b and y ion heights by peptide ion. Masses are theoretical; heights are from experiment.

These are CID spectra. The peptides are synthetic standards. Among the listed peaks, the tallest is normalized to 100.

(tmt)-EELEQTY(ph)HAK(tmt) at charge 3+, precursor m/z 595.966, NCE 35
	Masse 292.690, Int. 30 (y3^2)
	Masse 359.213, Int. 7 (b1)
	Masse 376.276, Int. 53 (y1)
	Masse 414.204, Int. 16 (y4^2)
	Masse 447.313, Int. 68 (y2)
	Masse 464.728, Int. 18 (y5^2)
	Masse 488.255, Int. 19 (b2)
	Masse 528.758, Int. 6 (y6^2)
	Masse 584.372, Int. 100 (y3)
	Masse 601.339, Int. 12 (b3)
	Masse 649.821, Int. 8 (y8^2)
	Masse 670.292, Int. 32 (b8^2)
	Masse 705.811, Int. 21 (b9^2)
	Masse 714.342, Int. 7 (y9^2)
	Masse 730.382, Int. 41 (b4)
	Masse 827.401, Int. 8 (y4)
	Masse 858.441, Int. 27 (b5)
	Masse 928.449, Int. 4 (y5)
	Masse 959.488, Int. 10 (b6)
	Masse 1185.550, Int. 5 (y7)
	Masse 1202.518, Int. 11 (b7)

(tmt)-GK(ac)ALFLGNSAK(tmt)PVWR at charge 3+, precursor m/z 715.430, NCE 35
	Masse 229.152, Int. 2 (b2^2)
	Masse 230.637, Int. 17 (y3^2)
	Masse 287.192, Int. 4 (b1)
	Masse 321.213, Int. 2 (b4^2)
	Masse 361.198, Int. 4 (y2)
	Masse 394.747, Int. 6 (b5^2)
	Masse 451.289, Int. 2 (b6^2)
	Masse 457.297, Int. 19 (b2)
	Masse 479.800, Int. 1 (b7^2)
	Masse 493.311, Int. 9 (y6^2)
	Masse 528.334, Int. 27 (b3)
	Masse 536.821, Int. 11 (b8^2)
	Masse 557.319, Int. 46 (y4)
	Masse 580.337, Int. 6 (b9^2)
	Masse 593.848, Int. 8 (y8^2)
	Masse 615.856, Int. 2 (b10^2)
	Masse 622.359, Int. 22 (y9^2)
	Masse 641.418, Int. 37 (b4)
	Masse 678.901, Int. 8 (y10^2)
	Masse 752.435, Int. 12 (y11^2)
	Masse 788.487, Int. 35 (b5)
	Masse 794.485, Int. 100 (b11^2)
	Masse 808.977, Int. 13 (y12^2)
	Masse 843.011, Int. 2 (b12^2)
	Masse 844.496, Int. 26 (y13^2)
	Masse 892.545, Int. 34 (b13^2)
	Masse 901.571, Int. 18 (b6)
	Masse 914.577, Int. 9 (y5)
	Masse 929.549, Int. 9 (y14^2)
	Masse 958.592, Int. 39 (b7)
	Masse 985.614, Int. 53 (y6)
	Masse 1072.646, Int. 11 (y7)
	Masse 1159.667, Int. 2 (b9)
	Masse 1186.689, Int. 4 (y8)
	Masse 1230.704, Int. 4 (b10)
	Masse 1243.711, Int. 12 (y9)
	Masse 1356.795, Int. 4 (y10)
	Masse 1503.863, Int. 2 (y11)

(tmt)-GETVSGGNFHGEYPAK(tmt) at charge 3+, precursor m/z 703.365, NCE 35
	Masse 376.276, Int. 17 (y1)
	Masse 416.234, Int. 4 (b2)
	Masse 447.313, Int. 5 (y2)
	Masse 515.780, Int. 17 (y7^2)
	Masse 517.282, Int. 3 (b3)
	Masse 544.366, Int. 100 (y3)
	Masse 589.314, Int. 4 (y8^2)
	Masse 608.301, Int. 46 (b10^2)
	Masse 616.350, Int. 11 (b4)
	Masse 636.812, Int. 44 (b11^2)
	Masse 646.335, Int. 2 (y9^2)
	Masse 674.846, Int. 3 (y10^2)
	Masse 707.429, Int. 8 (y4)
	Masse 746.873, Int. 4 (y12^2)
	Masse 760.404, Int. 7 (b6)
	Masse 782.865, Int. 88 (b13^2)
	Masse 817.425, Int. 5 (b7)
	Masse 831.391, Int. 3 (b14^2)
	Masse 836.472, Int. 13 (y5)
	Masse 846.931, Int. 3 (y14^2)
	Masse 866.910, Int. 3 (b15^2)
	Masse 893.493, Int. 55 (y6)
	Masse 911.452, Int. 1 (y15^2)
	Masse 931.468, Int. 20 (b8)
	Masse 1030.552, Int. 6 (y7)
	Masse 1078.537, Int. 40 (b9)
	Masse 1215.596, Int. 2 (b10)

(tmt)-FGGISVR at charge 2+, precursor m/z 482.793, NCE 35
	Masse 175.119, Int. 59 (y1)
	Masse 274.187, Int. 7 (y2)
	Masse 361.219, Int. 3 (y3)
	Masse 377.239, Int. 27 (b1)
	Masse 434.260, Int. 10 (b2)
	Masse 491.282, Int. 21 (b3)
	Masse 531.325, Int. 9 (y5)
	Masse 588.346, Int. 55 (y6)
	Masse 604.366, Int. 61 (b4)
	Masse 691.398, Int. 100 (b5)
	Masse 790.466, Int. 67 (b6)

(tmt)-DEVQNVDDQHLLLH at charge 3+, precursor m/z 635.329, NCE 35
	Masse 248.168, Int. 2 (y4^2)
	Masse 269.161, Int. 6 (y2)
	Masse 316.698, Int. 2 (y5^2)
	Masse 345.197, Int. 3 (b1)
	Masse 380.727, Int. 3 (y6^2)
	Masse 382.245, Int. 8 (y3)
	Masse 438.240, Int. 5 (y7^2)
	Masse 474.240, Int. 15 (b2)
	Masse 495.329, Int. 13 (y4)
	Masse 545.288, Int. 8 (y9^2)
	Masse 573.308, Int. 26 (b3)
	Masse 602.309, Int. 10 (y10^2)
	Masse 701.367, Int. 24 (b4)
	Masse 705.328, Int. 33 (b10^2)
	Masse 715.873, Int. 3 (y12^2)
	Masse 760.446, Int. 4 (y6)
	Masse 761.870, Int. 53 (b11^2)
	Masse 780.394, Int. 2 (y13^2)
	Masse 815.410, Int. 25 (b5)
	Masse 818.412, Int. 89 (b12^2)
	Masse 875.473, Int. 100 (y7)
	Masse 914.478, Int. 8 (b6)
	Masse 990.500, Int. 31 (y8)
	Masse 1029.505, Int. 6 (b7)
	Masse 1089.569, Int. 3 (y9)
	Masse 1144.532, Int. 7 (b8)
	Masse 1203.612, Int. 3 (y10)
	Masse 1272.591, Int. 5 (b9)

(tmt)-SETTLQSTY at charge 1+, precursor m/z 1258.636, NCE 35
	Masse 446.245, Int. 11 (b2)
	Masse 547.292, Int. 13 (b3)
	Masse 648.340, Int. 31 (b4)
	Masse 761.424, Int. 52 (b5)
	Masse 889.483, Int. 100 (b6)
	Masse 976.515, Int. 44 (b7)
	Masse 1077.562, Int. 30 (b8)

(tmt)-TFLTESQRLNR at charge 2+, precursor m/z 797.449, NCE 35
	Masse 289.162, Int. 2 (y2)
	Masse 331.218, Int. 13 (b1)
	Masse 402.246, Int. 8 (y3)
	Masse 478.286, Int. 17 (b2)
	Masse 558.347, Int. 2 (y4)
	Masse 558.810, Int. 2 (y9^2)
	Masse 591.370, Int. 21 (b3)
	Masse 596.830, Int. 8 (b8^2)
	Masse 632.344, Int. 9 (y10^2)
	Masse 653.372, Int. 9 (b9^2)
	Masse 686.406, Int. 2 (y5)
	Masse 692.418, Int. 17 (b4)
	Masse 710.393, Int. 100 (b10^2)
	Masse 773.438, Int. 53 (y6)
	Masse 821.461, Int. 55 (b5)
	Masse 902.480, Int. 2 (y7)
	Masse 908.493, Int. 8 (b6)
	Masse 1003.528, Int. 8 (y8)
	Masse 1036.551, Int. 6 (b7)
	Masse 1116.612, Int. 9 (y9)
	Masse 1192.652, Int. 9 (b8)
	Masse 1263.680, Int. 9 (y10)
	Masse 1305.736, Int. 4 (b9)
	Masse 1419.779, Int. 36 (b10)

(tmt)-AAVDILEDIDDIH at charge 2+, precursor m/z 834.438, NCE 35
	Masse 269.161, Int. 12 (y2)
	Masse 301.207, Int. 5 (b1)
	Masse 372.244, Int. 8 (b2)
	Masse 384.188, Int. 8 (y3)
	Masse 471.313, Int. 17 (b3)
	Masse 485.230, Int. 1 (y8^2)
	Masse 499.215, Int. 8 (y4)
	Masse 586.340, Int. 62 (b4)
	Masse 612.299, Int. 22 (y5)
	Masse 699.424, Int. 60 (b5)
	Masse 727.326, Int. 13 (y6)
	Masse 812.508, Int. 43 (b6)
	Masse 856.368, Int. 5 (y7)
	Masse 941.551, Int. 46 (b7)
	Masse 969.452, Int. 8 (y8)
	Masse 1056.578, Int. 91 (b8)
	Masse 1082.536, Int. 20 (y9)
	Masse 1169.661, Int. 21 (b9)
	Masse 1197.563, Int. 6 (y10)
	Masse 1284.688, Int. 28 (b10)
	Masse 1296.632, Int. 2 (y11)
	Masse 1367.669, Int. 4 (y12)
	Masse 1399.715, Int. 100 (b11)
	Masse 1512.799, Int. 80 (b12)